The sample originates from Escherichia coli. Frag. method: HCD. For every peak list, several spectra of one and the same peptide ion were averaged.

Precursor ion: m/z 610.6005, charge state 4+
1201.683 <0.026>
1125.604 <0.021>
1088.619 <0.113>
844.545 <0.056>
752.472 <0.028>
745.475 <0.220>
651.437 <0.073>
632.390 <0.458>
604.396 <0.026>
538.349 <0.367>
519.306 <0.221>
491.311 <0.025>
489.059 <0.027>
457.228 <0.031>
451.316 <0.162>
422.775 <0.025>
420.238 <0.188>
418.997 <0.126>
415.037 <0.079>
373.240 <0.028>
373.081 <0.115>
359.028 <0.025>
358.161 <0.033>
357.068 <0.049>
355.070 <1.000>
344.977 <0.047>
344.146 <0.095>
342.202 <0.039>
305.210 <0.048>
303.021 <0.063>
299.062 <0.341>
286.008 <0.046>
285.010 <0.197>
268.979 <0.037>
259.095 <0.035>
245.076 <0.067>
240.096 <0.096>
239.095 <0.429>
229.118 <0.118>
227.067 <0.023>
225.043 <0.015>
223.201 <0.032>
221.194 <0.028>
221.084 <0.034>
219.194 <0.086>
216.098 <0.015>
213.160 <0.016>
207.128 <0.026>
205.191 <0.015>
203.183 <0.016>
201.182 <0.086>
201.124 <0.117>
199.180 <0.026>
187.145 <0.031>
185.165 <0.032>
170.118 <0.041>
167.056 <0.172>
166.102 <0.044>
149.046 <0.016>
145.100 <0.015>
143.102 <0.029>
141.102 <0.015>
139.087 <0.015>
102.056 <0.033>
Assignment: (+304.21)-DVLIVEDIIDSGNTLSK(+304.21)
Confidence: 99%
PTMs: an iTRAQ 8-plex tag on the N-terminus and an iTRAQ 8-plex tag on K17
Share of listed intensity explained: 37%
Source protein: Hypoxanthine phosphoribosyltransferase (hpt, P0A9M2)
Location: 94-110
Annotated peaks:
102.056	imm E
305.210	whole tag
342.202	int IVE
344.146	int VED
358.161	int EDI
420.238	b1
451.316	y1
457.228	int IVED
491.311	a2
519.306	b2
538.349	y2
604.396	a3
632.390	b3
651.437	y3
745.475	b4
752.472	y4
844.545	b5
1088.619	b7
1125.604	y8
1201.683	b8